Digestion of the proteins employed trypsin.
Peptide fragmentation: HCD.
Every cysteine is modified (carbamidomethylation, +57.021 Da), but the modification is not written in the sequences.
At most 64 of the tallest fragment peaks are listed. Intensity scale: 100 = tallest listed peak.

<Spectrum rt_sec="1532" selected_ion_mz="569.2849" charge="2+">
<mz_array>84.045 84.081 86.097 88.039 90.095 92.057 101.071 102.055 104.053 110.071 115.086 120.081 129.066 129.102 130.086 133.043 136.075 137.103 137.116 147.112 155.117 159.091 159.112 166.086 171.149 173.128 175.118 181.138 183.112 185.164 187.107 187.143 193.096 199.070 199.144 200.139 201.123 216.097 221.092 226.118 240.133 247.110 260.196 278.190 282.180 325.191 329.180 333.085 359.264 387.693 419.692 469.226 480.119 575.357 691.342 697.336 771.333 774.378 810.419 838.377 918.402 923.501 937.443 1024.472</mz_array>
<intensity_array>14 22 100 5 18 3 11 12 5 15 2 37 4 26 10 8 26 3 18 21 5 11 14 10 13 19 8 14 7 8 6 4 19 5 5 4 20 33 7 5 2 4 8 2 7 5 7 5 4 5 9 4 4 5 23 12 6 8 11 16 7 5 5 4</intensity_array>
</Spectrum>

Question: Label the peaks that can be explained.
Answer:
y(1) +K: 147.112
y(2) +L: 260.196
y(3) +V: 359.264
y(6) +GCD: 691.342
y(7) +M[+15.9949]: 838.377
y(7)^2+: 419.692
y(8) +V: 937.443
y(8)^2+: 469.226
y(9) +S: 1024.472
b(2) +LS: 201.123
y(1)-H2O: 129.102
y(1)-NH3: 130.086
y(7)-CH4SO: 774.378
y(7)-CH4SO^2+: 387.693
b(2)-H2O: 183.112
b(3)-H2O: 282.180
a(2): 173.128
internal-GCD: 333.085
internal-M[+15.9949]GCD: 480.119
K-NH3 immonium: 84.081
L/I immonium: 86.097
D immonium: 88.039
M immonium: 104.053
C(cam) immonium: 133.043

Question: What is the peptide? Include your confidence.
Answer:
* LSVM[+15.9949]GCDVLK | 99%

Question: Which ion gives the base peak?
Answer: For m/z 86.097, the assignment is L/I immonium: the immonium ion of leucine or isoleucine.